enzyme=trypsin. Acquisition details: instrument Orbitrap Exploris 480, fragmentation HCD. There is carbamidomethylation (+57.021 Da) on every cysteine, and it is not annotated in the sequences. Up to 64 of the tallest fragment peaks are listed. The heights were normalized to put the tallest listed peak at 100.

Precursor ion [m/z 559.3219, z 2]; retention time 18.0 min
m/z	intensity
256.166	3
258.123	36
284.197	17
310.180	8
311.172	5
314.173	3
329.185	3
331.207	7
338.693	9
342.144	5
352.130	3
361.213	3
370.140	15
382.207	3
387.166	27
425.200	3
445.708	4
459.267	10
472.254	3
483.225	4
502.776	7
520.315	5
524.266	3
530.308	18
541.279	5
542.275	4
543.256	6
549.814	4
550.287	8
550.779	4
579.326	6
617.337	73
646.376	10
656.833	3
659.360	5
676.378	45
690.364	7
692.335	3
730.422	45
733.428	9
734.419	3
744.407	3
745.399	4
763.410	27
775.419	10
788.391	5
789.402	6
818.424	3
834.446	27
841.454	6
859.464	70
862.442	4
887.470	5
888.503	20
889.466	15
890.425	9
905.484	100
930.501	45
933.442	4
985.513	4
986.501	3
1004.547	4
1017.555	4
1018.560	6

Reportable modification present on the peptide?
No, none to report.

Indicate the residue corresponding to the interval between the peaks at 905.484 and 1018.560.
The residue mass of leucine or isoleucine (L/I) is 113.084, which matches the gap of 113.076.

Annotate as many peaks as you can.
| m/z | ion |
|---|---|
| 256.166 | int. IAA |
| 284.197 | b3+ |
| 338.693 | y6++ |
| 382.207 | y7++ |
| 579.326 | y5+ |
| 676.378 | y6+ |
| 745.399 | y7-H2O+ |
| 763.410 | y7+ |
| 834.446 | y8+ |
| 887.470 | y9-H2O+ |
| 905.484 | y9+ |
| 1018.560 | y10+ |

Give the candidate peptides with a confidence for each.
VIAASPGALYR (99%)
Probable co-eluting peptide: WAEISAQVGR [z=2] - b2+ 258.123, y3+ 331.207, b3+ 387.166, y4+ 459.267, y5+ 530.308, y6+ 617.337, y7+ 730.422, y8+ 859.464, y9+ 930.501